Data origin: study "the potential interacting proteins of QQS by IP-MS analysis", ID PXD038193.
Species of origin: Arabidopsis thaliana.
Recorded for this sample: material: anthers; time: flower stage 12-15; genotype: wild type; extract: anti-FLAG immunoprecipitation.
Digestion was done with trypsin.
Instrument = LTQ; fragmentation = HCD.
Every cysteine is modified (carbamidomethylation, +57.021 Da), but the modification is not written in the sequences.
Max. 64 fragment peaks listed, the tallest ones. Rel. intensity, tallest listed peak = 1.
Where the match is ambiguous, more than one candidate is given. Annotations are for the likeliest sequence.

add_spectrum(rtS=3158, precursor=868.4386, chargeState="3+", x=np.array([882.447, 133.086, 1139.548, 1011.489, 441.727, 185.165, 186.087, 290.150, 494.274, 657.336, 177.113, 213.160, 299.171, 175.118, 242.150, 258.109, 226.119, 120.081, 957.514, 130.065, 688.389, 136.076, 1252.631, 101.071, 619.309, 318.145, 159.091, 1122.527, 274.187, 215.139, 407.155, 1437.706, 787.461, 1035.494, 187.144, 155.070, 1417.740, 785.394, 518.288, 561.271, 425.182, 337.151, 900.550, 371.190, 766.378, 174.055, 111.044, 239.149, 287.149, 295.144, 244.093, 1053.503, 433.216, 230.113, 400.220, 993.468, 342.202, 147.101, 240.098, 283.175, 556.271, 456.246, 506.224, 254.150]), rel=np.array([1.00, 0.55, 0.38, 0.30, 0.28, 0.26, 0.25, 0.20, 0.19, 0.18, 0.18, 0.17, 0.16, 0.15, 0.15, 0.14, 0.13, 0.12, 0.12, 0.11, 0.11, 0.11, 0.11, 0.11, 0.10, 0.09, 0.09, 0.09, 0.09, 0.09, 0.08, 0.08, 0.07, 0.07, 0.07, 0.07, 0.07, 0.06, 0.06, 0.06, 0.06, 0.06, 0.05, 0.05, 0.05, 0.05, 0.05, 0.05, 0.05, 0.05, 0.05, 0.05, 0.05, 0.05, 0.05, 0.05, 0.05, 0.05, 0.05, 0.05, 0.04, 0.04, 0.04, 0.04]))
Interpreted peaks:
175.118	y1
274.187	y2
494.274	y4
657.336	y5
785.394	y6
882.447	y7
441.727	y7^2+
1011.489	y8
1139.548	y9
1252.631	y10
1437.706	y12
213.160	b2
342.202	b3
456.246	b4
619.309	b5
766.378	b6
1053.503	b8
433.216	y7-NH3^2+
1122.527	y9-NH3
561.271	y9-H2O^2+
1035.494	b8-H2O
185.165	a2
186.087	internal GQ
187.144	internal TI-CO
215.139	internal TI
226.119	internal PQ
230.113	internal QE-CO
240.098	internal QE-H2O
242.150	internal QI
244.093	internal EN
258.109	internal QE
299.171	internal IGQ
371.190	internal IQE
400.220	internal TIGQ
407.155	internal ENY
425.182	internal NYF
506.224	internal VENY
101.071	immonium Q
120.081	immonium F
136.076	immonium Y
159.091	immonium W
Interpretation: IVENYFWTIGQIQEPQYGYVR
Confidence: high, 99%
Other contenders: nothing close
Mods: none
Molecular formula: C123H175N29O34
Theoretical neutral mass: 2602.2856 Da
Measured neutral mass: 2602.294 Da
Order not fixed by the main ion series: I1-V2, W7-T8, G10-Q11, G18-Y19